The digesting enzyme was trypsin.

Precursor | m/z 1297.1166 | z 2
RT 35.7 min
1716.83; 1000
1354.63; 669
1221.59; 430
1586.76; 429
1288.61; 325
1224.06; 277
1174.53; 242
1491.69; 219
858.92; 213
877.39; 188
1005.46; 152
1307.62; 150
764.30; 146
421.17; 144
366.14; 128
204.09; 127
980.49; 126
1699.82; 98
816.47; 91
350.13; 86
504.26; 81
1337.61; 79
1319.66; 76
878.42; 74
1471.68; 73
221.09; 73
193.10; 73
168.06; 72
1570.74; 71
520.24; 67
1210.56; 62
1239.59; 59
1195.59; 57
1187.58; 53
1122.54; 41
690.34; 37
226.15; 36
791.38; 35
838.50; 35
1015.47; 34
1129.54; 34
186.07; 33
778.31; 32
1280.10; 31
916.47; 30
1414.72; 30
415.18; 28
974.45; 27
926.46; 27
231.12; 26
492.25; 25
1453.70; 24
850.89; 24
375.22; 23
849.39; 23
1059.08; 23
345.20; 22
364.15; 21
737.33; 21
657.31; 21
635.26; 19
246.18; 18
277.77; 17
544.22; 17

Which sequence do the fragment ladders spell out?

The neutral mass calculated from the precursor m/z 1297.1166 and charge 2+ is 2592.219 Da.

With water plus a proton (19.018) as the starting point, the y ladder from the C-terminus reads:
y2 246.18: +227.16 = perhaps K + V (order unknown)
y3 375.22: +129.04 = E
y4 504.26: +129.04 = E
y5 690.34: +186.08 = W
y6 791.38: +101.04 = T
y7 878.42: +87.04 = S
y8 1015.47: +137.05 = H
y? 1354.63: +339.16 = an unread stretch
y? 1491.69: +137.06 = H
y? 1716.83: +225.14 = perhaps K + P (order unknown)
Gap from the last y ion to MH+: 876.40 = an unread stretch

b ions in order from the N-terminus, measured from a proton (1.007):
b2 221.09: +220.08 = perhaps G + Y (order unknown)
b3 350.13: +129.04 = E
b4 421.17: +71.04 = A
b5 520.24: +99.07 = V
b6 635.26: +115.02 = D
b7 764.30: +129.04 = E
b8 877.39: +113.09 = L/I
b9 974.45: +97.06 = P
b11 1239.59: +265.14 = perhaps H + K (order unknown)

From b 974.45, y 1491.69 and the neutral mass: 128.09 = K

These steps get as far as [220.08]EAVDELPKH[339.16]HSTWEE[227.16], leaving the gaps open. Read L as L or I.

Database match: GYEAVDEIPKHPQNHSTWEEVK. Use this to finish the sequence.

220.08: GY, 220.085 by calculation
339.16: PQN, 339.154 by calculation
227.16: VK, 227.163 by calculation
Whole peptide: calculated 2592.224 Da, measured 2592.219.

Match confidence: almost certain
Identified fragments:
- a2, 193.10
- b2, 221.09
- internal-PK, 226.15
- y2, 246.18
- b3, 350.13
- internal-YEA, 364.15
- y3, 375.22
- internal-EAVD, 415.18
- b4, 421.17
- a5, 492.25
- y4, 504.26
- b5, 520.24
- b6, 635.26
- y5, 690.34
- y12-H2O^2+, 737.33
- b7, 764.30
- y6, 791.38
- b15-H2O^2+, 849.39
- y14^2+, 858.92
- b8, 877.39
- y7, 878.42
- b9, 974.45
- y8, 1015.47
- y19^2+, 1122.54
- y9, 1129.54
- b20^2+, 1174.53
- b11-H2O, 1221.59
- b21^2+, 1224.06
- b11, 1239.59
- parent-NH3^2+, 1288.61
- y11-NH3, 1337.61
- y11, 1354.63
- y12, 1491.69
- y14-NH3, 1699.82
- y14, 1716.83